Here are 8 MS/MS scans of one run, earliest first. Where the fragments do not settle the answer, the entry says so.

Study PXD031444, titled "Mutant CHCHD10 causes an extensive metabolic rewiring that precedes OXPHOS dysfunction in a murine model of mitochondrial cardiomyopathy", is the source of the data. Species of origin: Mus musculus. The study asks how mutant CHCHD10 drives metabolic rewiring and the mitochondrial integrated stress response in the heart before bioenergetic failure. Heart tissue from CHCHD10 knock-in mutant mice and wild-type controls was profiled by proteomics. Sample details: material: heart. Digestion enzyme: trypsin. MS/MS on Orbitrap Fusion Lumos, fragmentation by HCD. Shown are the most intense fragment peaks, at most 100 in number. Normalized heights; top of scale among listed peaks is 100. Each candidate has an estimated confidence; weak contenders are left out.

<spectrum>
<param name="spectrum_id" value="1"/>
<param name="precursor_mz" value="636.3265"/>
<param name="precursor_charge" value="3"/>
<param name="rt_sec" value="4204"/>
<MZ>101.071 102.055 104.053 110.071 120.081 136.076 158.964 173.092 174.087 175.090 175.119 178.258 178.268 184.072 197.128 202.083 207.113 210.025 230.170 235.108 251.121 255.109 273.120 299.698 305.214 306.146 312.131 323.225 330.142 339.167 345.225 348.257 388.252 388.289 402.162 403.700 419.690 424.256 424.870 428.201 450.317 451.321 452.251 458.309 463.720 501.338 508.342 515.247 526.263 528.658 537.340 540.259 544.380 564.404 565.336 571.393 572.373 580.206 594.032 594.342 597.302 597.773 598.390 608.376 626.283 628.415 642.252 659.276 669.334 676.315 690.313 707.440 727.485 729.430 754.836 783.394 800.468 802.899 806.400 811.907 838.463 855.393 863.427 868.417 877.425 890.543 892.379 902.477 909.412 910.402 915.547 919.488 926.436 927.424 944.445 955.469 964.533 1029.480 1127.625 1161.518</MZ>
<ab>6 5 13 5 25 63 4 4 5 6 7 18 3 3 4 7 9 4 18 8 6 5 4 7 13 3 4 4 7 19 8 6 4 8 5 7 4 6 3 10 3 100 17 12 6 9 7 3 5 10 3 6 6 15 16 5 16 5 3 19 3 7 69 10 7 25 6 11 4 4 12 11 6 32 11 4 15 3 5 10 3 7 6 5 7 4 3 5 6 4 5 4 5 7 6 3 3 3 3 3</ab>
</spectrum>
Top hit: NSQSGNALTAYAMFK(+304.21), probability 99%
PTMs: a TMTpro tag on K15 | Molecular formula: C77[13C]7H132N20[15N]2O26S | Protein's organism: Mus musculus
Interpreted peaks: {"y1": 451.32, "y2": 598.39, "imm. Y": 136.08, "y3": 729.43, "imm. F": 120.08, "y4": 800.47, "imm. M": 104.05, "intact tag": 305.21, "b7": 659.28, "int. AY-CO": 207.11, "int. AY": 235.11, "b9-H2O": 855.39, "b2": 202.08, "b10-NH3": 927.42, "b3": 330.14, "y2 2+": 299.70, "imm. Q": 101.07, "b10": 944.45, "b7-NH3": 642.25, "b10-H2O": 926.44, "a2": 174.09, "int. QSG-H2O": 255.11, "b3-H2O": 312.13, "int. TA": 173.09, "int. QSG": 273.12, "int. AYA": 306.15, "b2-H2O": 184.07, "b12-NH3": 1161.52}

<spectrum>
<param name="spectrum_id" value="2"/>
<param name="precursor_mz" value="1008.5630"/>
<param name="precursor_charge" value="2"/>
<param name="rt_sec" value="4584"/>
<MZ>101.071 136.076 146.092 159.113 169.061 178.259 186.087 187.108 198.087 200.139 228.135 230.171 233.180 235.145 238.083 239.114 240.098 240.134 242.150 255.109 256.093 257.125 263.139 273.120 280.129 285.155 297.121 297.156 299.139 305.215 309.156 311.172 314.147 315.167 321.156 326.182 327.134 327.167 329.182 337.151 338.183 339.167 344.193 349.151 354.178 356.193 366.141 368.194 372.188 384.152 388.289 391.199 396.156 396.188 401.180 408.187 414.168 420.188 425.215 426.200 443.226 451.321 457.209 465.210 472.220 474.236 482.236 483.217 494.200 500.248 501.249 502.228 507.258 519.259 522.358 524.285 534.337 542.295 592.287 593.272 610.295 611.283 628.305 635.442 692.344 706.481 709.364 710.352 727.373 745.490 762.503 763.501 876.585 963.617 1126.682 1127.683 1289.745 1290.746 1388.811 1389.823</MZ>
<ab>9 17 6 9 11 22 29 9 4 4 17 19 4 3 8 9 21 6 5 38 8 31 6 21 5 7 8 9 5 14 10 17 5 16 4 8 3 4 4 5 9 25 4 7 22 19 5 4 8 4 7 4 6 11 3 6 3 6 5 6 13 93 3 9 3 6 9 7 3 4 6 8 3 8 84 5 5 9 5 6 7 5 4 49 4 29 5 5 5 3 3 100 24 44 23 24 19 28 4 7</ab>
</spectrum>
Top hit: GQSVQQVYYSIGALAK(+304.21), probability 99%
PTMs: a TMTpro tag on K16 | Molecular formula: C85[13C]7H147N21[15N]2O27 | Protein's organism: Mus musculus
Interpreted peaks: {"y5": 763.50, "y1": 451.32, "y2": 522.36, "y3": 635.44, "y7": 963.62, "b3-H2O": 255.11, "int. QQ": 257.13, "y4": 706.48, "b2": 186.09, "y9 iso1": 1290.75, "y6": 876.59, "y8 iso1": 1127.68, "y8": 1126.68, "b4-H2O": 354.18, "b3": 273.12, "y9": 1289.75, "int. VQQ": 356.19, "imm. Y": 136.08, "int. VQ": 228.14, "int. QSV": 315.17, "intact tag": 305.22, "int. QSVQ": 443.23, "b2-NH3": 169.06, "int. SV": 187.11, "imm. Q": 101.07, "int. SV-CO": 159.11, "int. QSV-H2O": 297.16, "b5-H2O": 482.24, "b3-NH3": 256.09, "int. QQVY": 519.26, "b4": 372.19, "b5-NH3": 483.22, "b6-H2O": 610.30, "int. YYS-H2O": 396.16, "int. VY": 263.14, "int. VYY": 426.20, "b6-NH3": 611.28, "b7-NH3": 710.35, "b7": 727.37, "int. YY-CO": 299.14, "int. IGA": 242.15, "b7-H2O": 709.36, "b5": 500.25, "int. VQ-CO": 200.14, "y10": 1388.81, "int. QVY": 391.20, "b6": 628.31, "int. SIGA": 329.18, "a4": 344.19, "int. YY": 327.13, "int. VY-CO": 235.15, "int. YYS": 414.17}

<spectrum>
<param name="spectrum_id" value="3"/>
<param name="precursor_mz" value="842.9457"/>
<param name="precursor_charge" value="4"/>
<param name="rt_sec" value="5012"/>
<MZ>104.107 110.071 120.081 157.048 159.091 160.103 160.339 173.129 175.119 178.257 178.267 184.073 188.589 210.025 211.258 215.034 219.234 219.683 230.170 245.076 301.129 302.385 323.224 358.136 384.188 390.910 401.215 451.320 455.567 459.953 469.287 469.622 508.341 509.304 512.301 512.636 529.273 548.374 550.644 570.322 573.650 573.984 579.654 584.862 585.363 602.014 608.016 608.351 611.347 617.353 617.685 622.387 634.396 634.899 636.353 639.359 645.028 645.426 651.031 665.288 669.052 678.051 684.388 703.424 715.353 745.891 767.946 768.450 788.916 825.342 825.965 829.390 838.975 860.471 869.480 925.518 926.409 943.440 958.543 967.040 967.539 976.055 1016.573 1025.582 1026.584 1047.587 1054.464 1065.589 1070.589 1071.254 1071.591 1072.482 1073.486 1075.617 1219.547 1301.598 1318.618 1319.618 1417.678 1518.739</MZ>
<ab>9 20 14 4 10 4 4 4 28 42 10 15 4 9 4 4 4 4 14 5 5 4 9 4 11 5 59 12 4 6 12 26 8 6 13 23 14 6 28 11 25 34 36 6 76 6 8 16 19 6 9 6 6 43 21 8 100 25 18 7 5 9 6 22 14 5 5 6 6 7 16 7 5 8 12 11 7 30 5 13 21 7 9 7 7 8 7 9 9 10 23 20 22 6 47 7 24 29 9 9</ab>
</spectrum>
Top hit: (+304.21)-GFIK(+304.21)DVHEDSLTVVFENNWQPER selected as M+1, probability 99%
PTMs: a TMTpro tag on the N-terminus and a TMTpro tag on K4 | Molecular formula: C140[13C]14H233N35[15N]4O45 | Protein's organism: Mus musculus
Interpreted peaks: {"b5 2+": 585.36, "y3": 401.22, "y9": 1219.55, "b6 2+": 634.90, "b10 3+": 579.65, "y7": 943.44, "y10 iso1": 1319.62, "y1": 175.12, "b9 3+": 550.64, "b7 3+ iso1": 469.62, "y10": 1318.62, "b8 3+ iso1": 512.64, "b7 2+": 703.42, "y8 iso1": 1073.49, "b12-NH3 2+": 967.54, "y8": 1072.48, "imm. H": 110.07, "b12 3+": 651.03, "y5": 715.35, "imm. F": 120.08, "y4": 529.27, "b8 3+": 512.30, "b12-H2O 2+": 967.04, "b7 3+": 469.29, "b11 2+": 925.52, "y3-NH3": 384.19, "imm. W": 159.09, "b11 3+ iso1": 617.69, "b13-H2O 2+": 1016.57, "y12": 1518.74, "y11": 1417.68, "b10-NH3 2+": 860.47, "y7-NH3": 926.41, "b13 2+": 1025.58, "y10-NH3": 1301.60, "y6": 829.39, "y8-H2O": 1054.46, "b3": 622.39, "b8 2+ iso1": 768.45, "b11 3+": 617.35, "b2": 509.30, "int. ED": 245.08, "b8 2+": 767.95, "int. NW": 301.13, "int. ENN": 358.14}

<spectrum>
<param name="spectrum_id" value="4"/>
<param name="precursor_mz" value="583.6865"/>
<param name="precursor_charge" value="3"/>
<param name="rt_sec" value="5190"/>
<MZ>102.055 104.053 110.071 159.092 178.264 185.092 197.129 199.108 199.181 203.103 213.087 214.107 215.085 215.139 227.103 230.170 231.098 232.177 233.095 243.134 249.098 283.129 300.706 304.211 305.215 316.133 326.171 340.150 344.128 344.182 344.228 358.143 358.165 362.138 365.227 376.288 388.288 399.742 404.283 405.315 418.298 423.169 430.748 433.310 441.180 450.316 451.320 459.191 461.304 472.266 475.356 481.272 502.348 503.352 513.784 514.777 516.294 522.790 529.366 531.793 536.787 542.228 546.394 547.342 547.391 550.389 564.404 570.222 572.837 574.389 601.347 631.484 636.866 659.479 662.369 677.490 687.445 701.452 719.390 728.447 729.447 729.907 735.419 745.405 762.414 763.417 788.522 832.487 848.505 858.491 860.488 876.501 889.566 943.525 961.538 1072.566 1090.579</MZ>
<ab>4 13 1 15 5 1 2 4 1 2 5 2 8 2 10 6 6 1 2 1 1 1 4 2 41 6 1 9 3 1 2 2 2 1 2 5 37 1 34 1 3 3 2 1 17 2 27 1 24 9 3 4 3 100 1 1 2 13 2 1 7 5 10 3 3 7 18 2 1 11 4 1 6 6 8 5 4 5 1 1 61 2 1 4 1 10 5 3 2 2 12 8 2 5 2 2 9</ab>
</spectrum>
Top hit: (+304.21)-VVPEMTE(-18.01)ILK(+304.21), probability 80%; alternatively (+304.21)-VVPEMT(-18.01)EILK(+304.21), probability 5%
Protein's organism: Mus musculus
Interpreted peaks for the first candidate: {"b2": 503.35, "b4": 729.45, "intact tag": 305.22, "b1": 404.28, "y1": 451.32, "y2": 564.40, "imm. M": 104.05, "b5": 860.49, "int. PE": 227.10, "y2-H2O": 546.39, "int. MT-H2O": 215.09, "y3-H2O": 659.48, "int. TE(-18.01)": 213.09, "a1": 376.29, "b6-H2O": 943.53, "y4": 788.52, "a4": 701.45, "y3": 677.49, "int. PE-CO": 199.11, "imm. E": 102.06, "a2": 475.36, "a5": 832.49, "int. MTE(-18.01)": 344.13, "b7": 1072.57, "int. PEMTE(-18.01)": 570.22, "b6": 961.54, "int. MT": 233.10, "int. VP": 197.13, "int. PEM": 358.14, "y5": 889.57, "int. VPE": 326.17, "int. TE(-18.01)-CO": 185.09, "int. EMT": 362.14, "int. PEMT": 459.19, "y1-H2O": 433.31}

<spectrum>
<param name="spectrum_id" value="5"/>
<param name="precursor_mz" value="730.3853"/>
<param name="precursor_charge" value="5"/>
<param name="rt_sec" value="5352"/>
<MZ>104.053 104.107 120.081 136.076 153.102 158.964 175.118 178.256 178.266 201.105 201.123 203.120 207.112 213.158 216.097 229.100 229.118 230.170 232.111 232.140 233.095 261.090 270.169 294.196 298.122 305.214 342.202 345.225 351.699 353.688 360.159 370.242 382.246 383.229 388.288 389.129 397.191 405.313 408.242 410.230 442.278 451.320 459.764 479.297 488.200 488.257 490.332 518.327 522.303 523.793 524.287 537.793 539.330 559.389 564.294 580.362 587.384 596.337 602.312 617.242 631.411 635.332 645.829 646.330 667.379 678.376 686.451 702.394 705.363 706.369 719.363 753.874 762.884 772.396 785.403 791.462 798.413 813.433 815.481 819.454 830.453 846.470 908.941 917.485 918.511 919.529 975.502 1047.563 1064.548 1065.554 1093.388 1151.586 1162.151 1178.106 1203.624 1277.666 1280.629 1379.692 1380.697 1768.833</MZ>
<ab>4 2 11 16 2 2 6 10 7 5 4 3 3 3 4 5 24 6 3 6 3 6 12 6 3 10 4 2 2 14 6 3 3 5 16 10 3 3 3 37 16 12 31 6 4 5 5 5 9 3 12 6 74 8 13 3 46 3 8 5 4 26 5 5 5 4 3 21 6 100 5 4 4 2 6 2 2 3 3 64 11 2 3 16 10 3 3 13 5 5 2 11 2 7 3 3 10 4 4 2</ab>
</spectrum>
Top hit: (+304.21)-SGDAAIVEMVPGK(+304.21)PM(+15.99)C(+57.02)VESFSQYPPLGR selected as M+1, probability 45%; alternatively (+304.21)-SGDAAIVEMVP(+15.99)GK(+304.21)PMC(+57.02)VESFSQYPPLGR selected as M+1, probability 35%
Interpreted peaks for the first candidate: {"b5": 706.37, "y5": 539.33, "b6": 819.45, "int. PGK(+304.21)": 587.38, "b4": 635.33, "int. VE": 229.12, "y6": 702.39, "imm. Y": 136.08, "y4": 442.28, "y8": 917.49, "b3": 564.29, "b8": 1047.56, "y5 2+": 270.17, "imm. F": 120.08, "y10": 1151.59, "y7": 830.45, "intact tag": 305.21, "y11": 1280.63, "y5-NH3": 522.30, "y2": 232.14, "int. VEM": 360.16, "int. EM": 261.09, "y1": 175.12, "y9 iso1": 1065.55, "int. GK(+304.21)": 490.33, "y9": 1064.55, "imm. M": 104.05, "a5": 678.38, "int. VE-CO": 201.12, "int. SQ": 216.10, "y12 iso1": 1380.70, "int. IVE": 342.20, "y12": 1379.69, "int. EM-CO": 233.10, "y7-NH3": 813.43, "int. VPGK(+304.21)": 686.45, "b10": 1277.67, "int. IV": 213.16, "y6 2+": 351.70, "y3": 345.23, "a6": 791.46}

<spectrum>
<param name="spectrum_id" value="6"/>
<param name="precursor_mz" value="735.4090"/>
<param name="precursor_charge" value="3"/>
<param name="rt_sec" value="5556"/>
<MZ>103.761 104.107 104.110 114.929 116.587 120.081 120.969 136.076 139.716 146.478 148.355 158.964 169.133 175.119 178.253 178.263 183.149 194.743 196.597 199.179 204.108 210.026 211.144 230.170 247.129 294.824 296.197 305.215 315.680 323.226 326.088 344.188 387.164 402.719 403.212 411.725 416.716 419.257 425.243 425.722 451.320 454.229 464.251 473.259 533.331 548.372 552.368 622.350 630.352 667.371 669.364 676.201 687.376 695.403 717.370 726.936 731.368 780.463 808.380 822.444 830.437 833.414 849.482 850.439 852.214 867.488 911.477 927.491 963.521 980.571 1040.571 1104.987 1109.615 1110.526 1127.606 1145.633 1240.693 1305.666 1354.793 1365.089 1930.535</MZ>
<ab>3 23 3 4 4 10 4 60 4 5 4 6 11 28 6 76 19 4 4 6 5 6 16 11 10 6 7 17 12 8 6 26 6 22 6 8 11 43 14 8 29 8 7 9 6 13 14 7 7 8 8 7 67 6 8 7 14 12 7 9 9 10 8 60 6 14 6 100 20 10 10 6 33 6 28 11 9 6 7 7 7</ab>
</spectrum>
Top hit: (+304.21)-NPNGYLLSLPVQELADR selected as M+1, probability 99%
PTMs: a TMTpro tag on the N-terminus | Molecular formula: C92[13C]7H160N24[15N]2O30 | Protein's organism: Mus musculus
Interpreted peaks: {"y8": 927.49, "b4": 687.38, "imm. Y": 136.08, "b5": 850.44, "b1": 419.26, "y10": 1127.61, "y1": 175.12, "b6": 963.52, "int. LP-CO": 183.15, "intact tag": 305.22, "int. LP": 211.14, "y6": 731.37, "b8-H2O": 1145.63, "y9": 1040.57, "b5-NH3": 833.41, "a5": 822.44, "y11": 1240.69, "y7": 830.44, "int. PVQE": 454.23, "b4-H2O": 669.36, "y8 2+": 464.25, "b3": 630.35}

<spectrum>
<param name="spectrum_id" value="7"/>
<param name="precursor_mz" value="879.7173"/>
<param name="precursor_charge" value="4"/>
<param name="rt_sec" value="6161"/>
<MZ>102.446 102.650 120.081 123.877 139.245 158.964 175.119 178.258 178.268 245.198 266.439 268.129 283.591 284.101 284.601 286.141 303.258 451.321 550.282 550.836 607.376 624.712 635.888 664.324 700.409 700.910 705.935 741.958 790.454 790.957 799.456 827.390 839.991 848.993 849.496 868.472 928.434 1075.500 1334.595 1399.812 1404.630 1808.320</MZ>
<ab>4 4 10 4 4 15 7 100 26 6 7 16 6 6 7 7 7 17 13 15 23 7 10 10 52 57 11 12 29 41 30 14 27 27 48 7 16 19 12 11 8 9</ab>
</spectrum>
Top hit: (+304.21)-EK(+304.21)YAIGEPTVP(+15.99)STLAEEFTYNPFMR selected as M+1, probability 70%
Interpreted peaks: {"b7 2+ iso1": 700.91, "b7 2+": 700.41, "b10 2+ iso1": 849.50, "b9-H2O 2+ iso1": 790.96, "b9 2+": 799.46, "b9-H2O 2+": 790.45, "b10 2+": 848.99, "b10-H2O 2+": 839.99, "b5 2+": 607.38, "y8": 1075.50, "y7": 928.43, "b4 2+": 550.84, "y6": 827.39, "y4": 550.28, "b7": 1399.81, "imm. F": 120.08, "y5": 664.32, "b6 2+": 635.89, "y11": 1404.63, "y1": 175.12}

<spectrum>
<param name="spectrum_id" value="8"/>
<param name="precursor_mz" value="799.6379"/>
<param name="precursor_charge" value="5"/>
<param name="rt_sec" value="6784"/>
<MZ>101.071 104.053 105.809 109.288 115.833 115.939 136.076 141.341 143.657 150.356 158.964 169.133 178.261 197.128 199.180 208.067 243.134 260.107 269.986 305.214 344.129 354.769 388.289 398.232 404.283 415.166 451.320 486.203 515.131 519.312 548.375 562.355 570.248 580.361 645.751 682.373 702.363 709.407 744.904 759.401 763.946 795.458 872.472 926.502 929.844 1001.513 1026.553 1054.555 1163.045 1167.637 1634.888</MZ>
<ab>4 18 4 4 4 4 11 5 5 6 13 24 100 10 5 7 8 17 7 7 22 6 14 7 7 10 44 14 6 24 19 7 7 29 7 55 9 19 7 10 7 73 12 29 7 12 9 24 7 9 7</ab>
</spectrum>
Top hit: (+304.21)-VDYIMQLPVPMDAALNK(+304.21)EELLEYEEK(+304.21) selected as M+1, probability 85%
PTMs: a TMTpro tag on the N-terminus, a TMTpro tag on K17 and a TMTpro tag on K26 | Molecular formula: C162[13C]21H293N33[15N]6O54S2 | Protein's organism: Mus musculus
Interpreted peaks: {"b4": 795.46, "b3": 682.37, "y1": 451.32, "b5": 926.50, "y2": 580.36, "b2": 519.31, "b6": 1054.56, "int. PV-CO": 169.13, "int. PMD": 344.13, "y3": 709.41, "imm. M": 104.05, "int. MQ": 260.11, "int. PMDAA": 486.20, "y5": 1001.51, "y4": 872.47, "imm. Y": 136.08, "int. PV": 197.13, "int. PMDA": 415.17, "b7": 1167.64, "int. EL": 243.13, "intact tag": 305.21, "y2-H2O": 562.36, "b1": 404.28, "imm. Q": 101.07}